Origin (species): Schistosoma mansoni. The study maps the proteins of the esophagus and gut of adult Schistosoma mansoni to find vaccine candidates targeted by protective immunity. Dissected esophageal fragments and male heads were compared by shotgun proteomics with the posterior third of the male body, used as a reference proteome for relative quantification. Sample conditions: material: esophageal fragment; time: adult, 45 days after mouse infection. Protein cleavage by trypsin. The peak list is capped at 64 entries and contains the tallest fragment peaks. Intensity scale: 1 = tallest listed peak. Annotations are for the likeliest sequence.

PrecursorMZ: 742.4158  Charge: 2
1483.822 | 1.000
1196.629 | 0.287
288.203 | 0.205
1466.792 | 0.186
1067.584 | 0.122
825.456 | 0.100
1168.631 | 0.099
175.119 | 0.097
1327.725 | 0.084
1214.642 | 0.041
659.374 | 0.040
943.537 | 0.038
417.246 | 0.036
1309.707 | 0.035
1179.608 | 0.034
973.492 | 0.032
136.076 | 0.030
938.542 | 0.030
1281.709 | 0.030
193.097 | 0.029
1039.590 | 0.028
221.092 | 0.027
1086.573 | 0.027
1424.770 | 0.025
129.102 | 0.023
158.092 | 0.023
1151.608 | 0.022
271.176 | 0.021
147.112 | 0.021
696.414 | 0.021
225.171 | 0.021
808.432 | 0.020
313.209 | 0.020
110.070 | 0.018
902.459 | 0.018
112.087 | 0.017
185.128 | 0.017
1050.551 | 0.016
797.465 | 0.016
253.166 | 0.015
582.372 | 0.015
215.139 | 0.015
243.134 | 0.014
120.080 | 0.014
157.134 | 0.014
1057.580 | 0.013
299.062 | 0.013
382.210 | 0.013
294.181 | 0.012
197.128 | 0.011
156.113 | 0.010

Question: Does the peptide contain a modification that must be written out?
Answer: No.

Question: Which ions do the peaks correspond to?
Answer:
- immonium R-NH3, 112.087
- internal-LA-CO, 157.134
- y1-NH3, 158.092
- y1, 175.119
- internal-LA, 185.128
- internal-EI-CO, 215.139
- internal-EI, 243.134
- b2-NH3, 253.166
- y2-NH3, 271.176
- y2, 288.203
- y3, 417.246
- b5, 582.372
- y5, 659.374
- b6, 696.414
- a7, 797.465
- b7-NH3, 808.432
- b7, 825.456
- y7, 902.459
- b8, 938.542
- y8, 973.492
- a9, 1039.590
- b9-NH3, 1050.551
- b9, 1067.584
- y9, 1086.573
- a10, 1168.631
- b10-NH3, 1179.608
- b10, 1196.629
- y10, 1214.642
- a11, 1281.709
- b11, 1309.707
- y11, 1327.725
- precursor, 1483.822

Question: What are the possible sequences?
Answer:
#1 RLQLANEIEEIR: 0.99

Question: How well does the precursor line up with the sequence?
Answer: That is an error of +1.1 ppm, since the calculated m/z is 742.4150.

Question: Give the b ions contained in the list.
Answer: b5, b6, b7, b8, b9, b10 and b11.